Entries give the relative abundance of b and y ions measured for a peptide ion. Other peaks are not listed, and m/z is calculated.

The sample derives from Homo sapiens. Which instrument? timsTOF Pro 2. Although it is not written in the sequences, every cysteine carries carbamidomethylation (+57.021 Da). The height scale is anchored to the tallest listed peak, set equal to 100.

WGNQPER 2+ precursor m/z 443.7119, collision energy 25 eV
244.108 12 b2
304.162 27 y2
358.151 16 b3
401.214 72 y3
486.210 10 b4
529.273 32 y4
643.316 47 y5
700.337 100 y6

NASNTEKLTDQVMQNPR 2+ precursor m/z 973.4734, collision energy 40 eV
387.162 58 b4
645.314 80 y5
872.441 100 y7
987.468 60 y8
1074.506 48 b10
1088.515 22 y9
1201.599 90 y10
1202.565 54 b11

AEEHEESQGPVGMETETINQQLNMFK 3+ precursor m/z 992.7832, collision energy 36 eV
294.181 96 y2
425.222 61 y3
539.265 80 y4
625.768 100 b12^2
652.349 76 y5
691.288 59 b13^2
755.809 36 b14^2
780.407 78 y6
812.306 32 b7
863.911 66 y14^2
870.854 69 b16^2
892.421 89 y15^2
921.378 28 b17^2
977.920 99 b18^2
997.386 35 b9
1022.509 62 y8
1135.593 61 y9
1163.000 70 b21^2
1193.507 30 b11
1219.542 46 b22^2
1250.528 14 b12

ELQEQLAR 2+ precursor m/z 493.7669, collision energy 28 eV
243.134 2 b2
246.156 11 y2
359.240 19 y3
371.193 4 b3
487.299 32 y4
500.235 2 b4
616.341 82 y5
628.294 1 b5
741.378 1 b6
744.400 100 y6
812.415 1 b7
857.484 3 y7

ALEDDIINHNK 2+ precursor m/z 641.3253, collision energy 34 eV
261.156 26 y2
314.171 31 b3
398.215 88 y3
512.258 100 y4
544.225 60 b5
625.342 29 y5
657.309 54 b6
738.426 47 y6
770.393 31 b7
853.453 42 y7
884.436 45 b8
968.480 75 y8
1021.495 13 b9
1097.522 70 y9
1135.538 40 b10
1210.606 8 y10

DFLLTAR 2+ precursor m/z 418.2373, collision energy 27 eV
263.103 26 b2
347.204 47 y3
376.187 18 b3
460.288 58 y4
573.372 100 y5
720.440 2 y6

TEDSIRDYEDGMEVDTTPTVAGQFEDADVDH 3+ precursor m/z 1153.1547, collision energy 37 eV
346.124 30 b3
370.172 42 y3
485.199 50 y4
546.241 51 b5
556.236 35 y5
671.263 48 y6
750.834 77 y14^2
800.306 27 y7
801.358 57 y15^2
817.369 35 b7
851.881 41 y16^2
878.354 100 b15^2
909.395 42 y17^2
928.878 35 b16^2
947.374 24 y8
979.402 21 b17^2
980.432 72 b8
1109.475 35 b9
1127.986 51 b20^2
1132.454 42 y10
1163.505 52 b21^2
1203.491 47 y11
1256.045 32 b23^2
1378.561 55 y25^2
1394.101 61 b25^2
1500.660 35 y14
1640.674 24 b14

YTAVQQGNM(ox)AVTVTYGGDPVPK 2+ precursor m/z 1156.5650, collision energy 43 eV
265.118 51 b2
435.224 33 b4
563.282 59 b5
669.357 94 y7
691.341 90 b6
832.420 48 y8
933.468 16 y9
1032.536 40 y10
1080.478 90 b10
1179.546 46 b11
1303.689 100 y13
1379.662 98 b13
1480.710 46 b14
1621.789 35 y16

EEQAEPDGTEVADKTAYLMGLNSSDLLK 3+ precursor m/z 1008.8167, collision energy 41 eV
387.151 32 b3
445.253 17 y8^2
458.188 49 b4
587.231 100 b5
662.372 49 y6
712.876 65 y13^2
776.415 41 y7
836.371 64 b16^2
884.961 34 y16^2
889.499 32 y8
920.480 32 y17^2
946.520 15 y9
970.014 26 y18^2
974.445 42 b18^2
1034.535 49 y19^2
1039.965 43 b19^2
1068.475 30 b20^2
1077.561 38 y10
1086.422 7 b10
1125.018 53 b21^2
1190.645 17 y11
1219.610 30 y23^2
1256.528 25 b12
1284.131 32 y24^2
1319.649 8 y25^2
1353.708 33 y12
1371.555 18 b13
1383.679 41 y26^2
1424.745 7 y13

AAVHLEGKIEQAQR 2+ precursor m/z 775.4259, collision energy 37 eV
379.209 23 b4
492.293 100 b5
631.316 58 y5
806.452 52 b8
929.516 83 y8
1058.559 21 y9
1171.643 56 y10

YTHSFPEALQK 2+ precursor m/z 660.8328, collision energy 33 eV
265.118 34 b2
275.171 48 y2
388.255 28 y3
402.177 74 b3
459.293 32 y4
489.209 85 b4
636.278 45 b5
685.388 100 y6
832.456 42 y7
862.373 34 b7
919.488 69 y8
933.410 57 b8
1046.494 14 b9
1056.547 7 y9
1174.553 30 b10